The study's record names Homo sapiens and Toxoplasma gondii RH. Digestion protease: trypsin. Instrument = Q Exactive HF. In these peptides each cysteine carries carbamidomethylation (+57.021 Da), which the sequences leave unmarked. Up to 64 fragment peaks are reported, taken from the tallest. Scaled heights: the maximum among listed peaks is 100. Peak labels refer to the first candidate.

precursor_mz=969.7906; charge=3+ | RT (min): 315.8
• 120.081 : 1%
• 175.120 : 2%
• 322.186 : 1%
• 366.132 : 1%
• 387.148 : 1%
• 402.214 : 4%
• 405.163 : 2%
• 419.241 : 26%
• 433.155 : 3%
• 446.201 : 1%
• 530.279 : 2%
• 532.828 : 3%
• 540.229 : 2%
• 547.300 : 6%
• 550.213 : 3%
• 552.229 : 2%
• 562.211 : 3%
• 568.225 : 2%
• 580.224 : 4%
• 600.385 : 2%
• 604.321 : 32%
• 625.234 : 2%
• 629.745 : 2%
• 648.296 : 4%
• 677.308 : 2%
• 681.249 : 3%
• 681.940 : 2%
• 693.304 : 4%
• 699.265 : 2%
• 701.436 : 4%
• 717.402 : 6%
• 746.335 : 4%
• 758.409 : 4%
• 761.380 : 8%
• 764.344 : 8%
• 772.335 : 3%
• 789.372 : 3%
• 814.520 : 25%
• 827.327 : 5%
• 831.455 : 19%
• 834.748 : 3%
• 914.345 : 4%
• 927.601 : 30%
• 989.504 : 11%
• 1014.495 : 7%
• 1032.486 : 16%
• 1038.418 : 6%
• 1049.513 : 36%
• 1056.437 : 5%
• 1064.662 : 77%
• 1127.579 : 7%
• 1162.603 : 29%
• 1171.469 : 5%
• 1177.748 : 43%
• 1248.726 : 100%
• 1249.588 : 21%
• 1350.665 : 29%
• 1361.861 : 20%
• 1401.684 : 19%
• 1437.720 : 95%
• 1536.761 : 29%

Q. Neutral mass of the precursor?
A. It is 2906.350 Da, since (m/z − 1.00728) × 3 gives that value.

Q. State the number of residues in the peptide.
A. Residue count: 26.

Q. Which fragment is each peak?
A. y1 (175.120), y2 (322.186), y3 (419.241), y4 (547.300), y5 (604.321), y6 (717.402), y7 (831.455), y8 (1049.513), y9 (1162.603), y11 (1350.665), y12 (1437.720), y13 (1536.761), b4 (405.163), b5 (568.225), b6 (699.265), b7 (827.327), b8 (914.345), b10 (1056.437), b11 (1171.469), y3-NH3 (402.214), y4-NH3 (530.279), y8-NH3 (1032.486), b4-H2O (387.148), b5-H2O (550.213), b6-H2O (681.249), b10-H2O (1038.418), a5 (540.229), internal SDY (366.132), internal LW(+31.99)N (446.201), imm F (120.081)

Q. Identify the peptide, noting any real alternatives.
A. TTSDYMQSAADSLVSTSLW(+31.99)NIGQPFR, probability 90%

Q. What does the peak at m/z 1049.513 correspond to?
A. That's y8 at m/z 1049.513, in other words the last 8 residues (WNIGQPFR), charge 1+.

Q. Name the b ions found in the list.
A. b4, b5, b6, b7, b8, b10 and b11.